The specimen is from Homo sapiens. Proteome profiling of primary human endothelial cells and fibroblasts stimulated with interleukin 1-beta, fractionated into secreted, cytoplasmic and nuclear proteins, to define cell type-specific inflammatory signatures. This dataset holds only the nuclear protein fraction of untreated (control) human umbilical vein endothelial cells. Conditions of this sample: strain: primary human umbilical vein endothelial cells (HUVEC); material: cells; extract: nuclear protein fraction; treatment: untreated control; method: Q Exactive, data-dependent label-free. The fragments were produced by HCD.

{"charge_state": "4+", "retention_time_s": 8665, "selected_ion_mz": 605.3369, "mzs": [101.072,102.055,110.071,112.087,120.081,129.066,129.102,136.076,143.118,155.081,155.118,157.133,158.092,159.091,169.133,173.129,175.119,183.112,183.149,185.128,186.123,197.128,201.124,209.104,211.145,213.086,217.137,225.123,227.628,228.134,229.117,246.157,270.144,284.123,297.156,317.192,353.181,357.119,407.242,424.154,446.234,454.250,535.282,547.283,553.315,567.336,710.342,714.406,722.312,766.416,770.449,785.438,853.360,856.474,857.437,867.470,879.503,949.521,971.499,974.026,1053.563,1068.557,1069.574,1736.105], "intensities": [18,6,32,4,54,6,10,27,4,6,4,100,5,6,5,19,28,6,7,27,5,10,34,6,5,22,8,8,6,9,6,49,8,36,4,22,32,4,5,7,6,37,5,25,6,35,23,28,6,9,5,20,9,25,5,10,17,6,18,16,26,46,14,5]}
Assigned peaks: 175.119 = y1 +R | 246.157 = y2 +A | 317.192 = y3 +A | 454.250 = y4 +H | 227.628 = y4(2+) | 567.336 = y5 +I | 714.406 = y6 +F | 785.438 = y7 +A | 856.474 = y8 +A | 971.499 = y9 +D | 1068.557 = y10 +P | 867.470 = y16(2+) | 974.026 = y18(2+) +NV | 185.128 = b2 +AL | 158.092 = y1-NH3 | 157.133 = a2 | 155.081 = int(PG) | 173.129 = int(LS-CO) | 183.112 = int(LS-H2O) | 183.149 = int(IP-CO) | 201.124 = int(LS) | 209.104 = int(HA) | 211.145 = int(IP) | 213.086 = int(PD) | 228.134 = int(LN) | 284.123 = int(PGE) | 102.055 = Imm-E | 110.071 = Imm-H | 112.087 = Imm-R-NH3 | 120.081 = Imm-F
First choice: ALSSLNVLRPGEIPDAAFIHAAR [99%]
Mods: none; Molecular formula: C108H176N32O31; Calculated mass: 2417.3179 Da; Precursor error: +0.2 ppm; Backbone bonds with an ion: 13 of 22; Taxon: Homo sapiens; Order not fixed by the main ion series: A1-L2, S3-L5, N6-V7, L8-I13